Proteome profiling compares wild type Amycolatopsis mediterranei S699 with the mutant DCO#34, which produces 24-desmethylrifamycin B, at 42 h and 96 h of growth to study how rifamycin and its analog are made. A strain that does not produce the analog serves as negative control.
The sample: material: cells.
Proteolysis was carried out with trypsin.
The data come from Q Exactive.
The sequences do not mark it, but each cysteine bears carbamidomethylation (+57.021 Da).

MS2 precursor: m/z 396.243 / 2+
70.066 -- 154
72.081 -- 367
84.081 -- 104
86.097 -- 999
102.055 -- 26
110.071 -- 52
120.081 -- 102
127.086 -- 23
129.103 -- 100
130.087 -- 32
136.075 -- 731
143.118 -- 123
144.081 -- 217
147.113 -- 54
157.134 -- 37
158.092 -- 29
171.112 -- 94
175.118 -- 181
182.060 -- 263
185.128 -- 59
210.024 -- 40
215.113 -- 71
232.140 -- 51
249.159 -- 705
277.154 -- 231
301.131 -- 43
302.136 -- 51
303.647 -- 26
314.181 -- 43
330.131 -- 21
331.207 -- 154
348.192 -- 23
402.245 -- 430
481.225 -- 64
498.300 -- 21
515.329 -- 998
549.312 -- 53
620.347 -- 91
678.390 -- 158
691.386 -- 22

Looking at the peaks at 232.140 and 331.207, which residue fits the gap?
Spacing 99.067 -> valine (V), residue mass 99.068.

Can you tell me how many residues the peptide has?
Peptide length = 7 residues.

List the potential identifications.
LYLAVGR
Est. probability: 99%
Competing matches: -

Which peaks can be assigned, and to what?
175.118 is y1 | 232.140 is y2 | 331.207 is y3 | 402.245 is y4 | 515.329 is y5 | 678.390 is y6 | 277.154 is b2 | 158.092 is y1-NH3 | 215.113 is y2-NH3 | 314.181 is y3-NH3 | 498.300 is y5-NH3 | 249.159 is a2 | 143.118 is int. AV-CO | 157.134 is int. LA-CO | 171.112 is int. AV | 185.128 is int. LA | 348.192 is int. YLA | 72.081 is imm. V | 86.097 is imm. L/I | 136.075 is imm. Y

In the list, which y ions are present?
y1, y2, y3, y4, y5 and y6.

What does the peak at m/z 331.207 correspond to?
For m/z 331.207, the assignment is y3: the last 3 residues (VGR), charge 1+.

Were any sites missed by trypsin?
Zero missed sites.